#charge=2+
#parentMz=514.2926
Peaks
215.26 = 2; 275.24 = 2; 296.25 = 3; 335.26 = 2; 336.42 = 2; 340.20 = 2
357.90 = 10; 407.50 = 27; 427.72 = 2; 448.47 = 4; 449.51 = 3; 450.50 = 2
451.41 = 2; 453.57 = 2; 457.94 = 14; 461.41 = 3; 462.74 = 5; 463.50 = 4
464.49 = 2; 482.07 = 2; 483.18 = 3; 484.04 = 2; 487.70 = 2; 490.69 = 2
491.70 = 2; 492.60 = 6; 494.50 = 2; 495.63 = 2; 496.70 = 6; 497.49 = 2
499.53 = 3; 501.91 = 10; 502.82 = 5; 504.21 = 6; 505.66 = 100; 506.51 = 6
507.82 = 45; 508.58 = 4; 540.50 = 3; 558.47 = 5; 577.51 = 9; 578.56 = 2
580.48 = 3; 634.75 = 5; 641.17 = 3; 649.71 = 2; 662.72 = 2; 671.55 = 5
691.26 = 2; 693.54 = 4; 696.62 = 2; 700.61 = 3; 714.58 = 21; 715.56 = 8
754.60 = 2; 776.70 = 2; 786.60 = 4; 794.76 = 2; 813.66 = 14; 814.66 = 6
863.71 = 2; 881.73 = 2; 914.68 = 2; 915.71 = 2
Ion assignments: y3 +TSK = 335.26, y4 +I = 448.47, y5 +E = 577.51, y6 +H = 714.58, y6^2+ = 357.90, y7 +V = 813.66, y7^2+ = 407.50, y8^2+ +T = 457.94, b4 = 451.41, b5 +E = 580.48, b6 +I = 693.54, b8 +TS = 881.73, b8-H2O = 863.71, precursor-H2O^2+ = 505.66, y5 isotope = 578.56, y6 isotope = 715.56, y7 isotope = 814.66
Proposed peptide: LTVHEITSK
ID confidence: almost certain
Other contenders: n/a
Mods: none
Theoretical neutral mass: 1026.5710 Da
Mass error: -0.3 ppm
Intensity explained: 56%
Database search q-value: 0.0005
Protein: Desiccation-related protein PCC13-62 (SELMODRAFT_143620, D8R4F9)
Location: 228-236
Organism: Selaginella moellendorffii
Neutral mass: 1026.571 Da

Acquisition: The sample was taken from Selaginella moellendorffii. Sample conditions: run type: fraction series; material: green tissue; extract: native protein extract, size exclusion chromatography; fraction: SEC fraction 23. Protease: trypsin. The instrument in this experiment was Orbitrap Fusion Lumos. Expect fragment mass errors of up to 0.5 m/z.